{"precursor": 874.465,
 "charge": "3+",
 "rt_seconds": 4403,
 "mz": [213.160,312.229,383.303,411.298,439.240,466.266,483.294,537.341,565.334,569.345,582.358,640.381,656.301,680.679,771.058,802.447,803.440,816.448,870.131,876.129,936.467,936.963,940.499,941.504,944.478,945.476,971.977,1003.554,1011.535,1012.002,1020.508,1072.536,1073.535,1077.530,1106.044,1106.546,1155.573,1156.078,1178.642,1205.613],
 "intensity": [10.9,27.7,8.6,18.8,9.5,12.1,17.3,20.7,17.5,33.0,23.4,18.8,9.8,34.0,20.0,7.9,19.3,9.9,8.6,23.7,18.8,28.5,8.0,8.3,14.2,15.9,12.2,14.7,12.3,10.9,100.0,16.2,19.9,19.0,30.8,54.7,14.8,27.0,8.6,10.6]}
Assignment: VLVVGNPANT[-18.0106]NC[+57.0215]YILAHYAPSIPR (moderate, 80%); another sequence or form (very weak, 20%)
Ions assigned: y5 at 569.345 | y6 at 640.381 | y7 at 803.440 | y8 at 940.499 | y9 at 1011.535 | y16^2 at 936.467 | y17^2 at 971.977 | y18^2 at 1020.508 | y19^2 at 1077.530 | y20^2 at 1106.044 | y21^2 at 1155.573 | b2 at 213.160 | b3 at 312.229 | b4 at 411.298 | b6 at 582.358 | y18-17^2 at 1012.002 | b6-17 at 565.334 | a4 at 383.303 | y16^2 M+1 at 936.963 | y8 M+1 at 941.504 | y20^2 M+1 at 1106.546 | y21^2 M+1 at 1156.078

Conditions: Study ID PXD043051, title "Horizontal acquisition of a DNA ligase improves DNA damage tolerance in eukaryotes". The sample was sourced from Adineta vaga. Digestion protease: trypsin. Instrument of acquisition: timsTOF Pro.